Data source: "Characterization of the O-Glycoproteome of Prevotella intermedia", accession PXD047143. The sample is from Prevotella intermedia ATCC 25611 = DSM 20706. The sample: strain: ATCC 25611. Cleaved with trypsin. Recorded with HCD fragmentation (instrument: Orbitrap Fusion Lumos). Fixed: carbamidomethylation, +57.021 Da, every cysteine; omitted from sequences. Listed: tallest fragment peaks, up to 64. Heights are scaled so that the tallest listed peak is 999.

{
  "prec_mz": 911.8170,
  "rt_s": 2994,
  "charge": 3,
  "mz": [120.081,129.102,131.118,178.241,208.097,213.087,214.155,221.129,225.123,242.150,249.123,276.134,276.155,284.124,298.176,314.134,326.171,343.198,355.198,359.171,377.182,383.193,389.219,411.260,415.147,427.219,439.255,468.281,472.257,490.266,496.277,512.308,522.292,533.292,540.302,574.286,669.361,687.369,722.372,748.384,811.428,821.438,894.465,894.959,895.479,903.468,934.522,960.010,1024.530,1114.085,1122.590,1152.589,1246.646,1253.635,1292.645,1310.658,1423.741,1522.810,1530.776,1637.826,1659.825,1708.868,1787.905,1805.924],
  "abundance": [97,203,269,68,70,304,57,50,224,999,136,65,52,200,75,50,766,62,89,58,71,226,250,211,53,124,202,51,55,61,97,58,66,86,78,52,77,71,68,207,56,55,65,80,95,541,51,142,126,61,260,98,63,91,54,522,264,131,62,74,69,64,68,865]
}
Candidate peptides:
1. IQFTPDLLPADVIGTQIYSQKEEK (confidence 99%)
Formula: C124H197N29O40
Error: +0.7 ppm
Cleavages seen: 16 of 23
Identified fragments:
m/z 120.08: F immonium
m/z 129.10: y1-H2O
m/z 213.09: internal PD
m/z 214.16: a2
m/z 221.13: internal FT-CO
m/z 225.12: b2-NH3
m/z 242.15: b2
m/z 249.12: internal FT
m/z 276.13: internal QF
m/z 276.16: y2
m/z 284.12: internal PAD
m/z 314.13: internal TPD
m/z 326.17: internal PDL
m/z 343.20: internal TQI
m/z 359.17: internal QFT-H2O
m/z 377.18: internal QFT
m/z 383.19: internal PADV
m/z 389.22: b3
m/z 427.22: internal TPDL
m/z 439.26: internal PDLL
m/z 472.26: b4-H2O
m/z 490.27: b4
m/z 496.28: internal PADVI
m/z 533.29: y4
m/z 748.38: y6
m/z 894.47: y16-H2O^2
m/z 894.96: y16-NH3^2
m/z 903.47: y16^2
m/z 960.01: y17^2
m/z 1024.53: y8
m/z 1114.09: y20-NH3^2
m/z 1122.59: y20^2
m/z 1152.59: y9
m/z 1246.65: y22^2
m/z 1253.64: y10
m/z 1292.65: y11-H2O
m/z 1310.66: y11
m/z 1423.74: y12
m/z 1522.81: y13
m/z 1637.83: y14
m/z 1708.87: y15
m/z 1787.91: y16-H2O
m/z 1805.92: y16